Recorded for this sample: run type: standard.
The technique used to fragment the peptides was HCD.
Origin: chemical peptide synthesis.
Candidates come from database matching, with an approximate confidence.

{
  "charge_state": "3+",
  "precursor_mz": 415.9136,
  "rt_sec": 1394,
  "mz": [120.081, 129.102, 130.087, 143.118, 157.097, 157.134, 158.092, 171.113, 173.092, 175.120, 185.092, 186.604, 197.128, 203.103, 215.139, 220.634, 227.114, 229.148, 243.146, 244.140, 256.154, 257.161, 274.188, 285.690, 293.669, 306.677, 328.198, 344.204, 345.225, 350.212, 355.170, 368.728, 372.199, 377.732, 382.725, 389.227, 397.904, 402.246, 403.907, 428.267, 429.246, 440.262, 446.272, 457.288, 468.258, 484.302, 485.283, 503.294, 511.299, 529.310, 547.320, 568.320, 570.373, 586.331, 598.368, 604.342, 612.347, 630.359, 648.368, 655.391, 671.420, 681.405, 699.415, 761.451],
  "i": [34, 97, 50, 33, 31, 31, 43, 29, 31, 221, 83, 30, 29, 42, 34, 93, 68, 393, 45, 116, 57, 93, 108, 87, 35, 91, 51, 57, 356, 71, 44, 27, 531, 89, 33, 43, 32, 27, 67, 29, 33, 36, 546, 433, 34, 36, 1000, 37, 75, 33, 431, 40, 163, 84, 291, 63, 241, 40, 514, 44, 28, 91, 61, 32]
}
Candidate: SRQILTTTAVR
Match probability: 99%
PTMs: none
Theoretical neutral mass: 1244.7201 Da
Neutral mass: 1244.719 Da
Peaks accounted for:
* 143.118 = AV-CO internal
* 158.092 = y1-NH3
* 171.113 = AV internal
* 173.092 = TA internal
* 175.120 = y1
* 185.092 = TT-H2O internal
* 186.604 = b3²⁺
* 197.128 = LT-H2O internal
* 203.103 = TT internal
* 215.139 = LT internal
* 227.114 = b2-NH3
* 243.146 = b4²⁺
* 244.140 = b2
* 257.161 = y2-NH3
* 274.188 = y2
* 328.198 = y3-NH3
* 344.204 = a3
* 345.225 = y3
* 350.212 = b6²⁺
* 355.170 = b3-NH3
* 372.199 = b3
* 429.246 = y4-NH3
* 446.272 = y4
* 457.288 = a4
* 468.258 = b4-NH3
* 485.283 = b4
* 529.310 = y5-H2O
* 547.320 = y5
* 570.373 = a5
* 598.368 = b5
* 630.359 = y6-H2O
* 648.368 = y6
* 671.420 = a6
* 681.405 = b6-H2O
* 699.415 = b6
* 761.451 = y7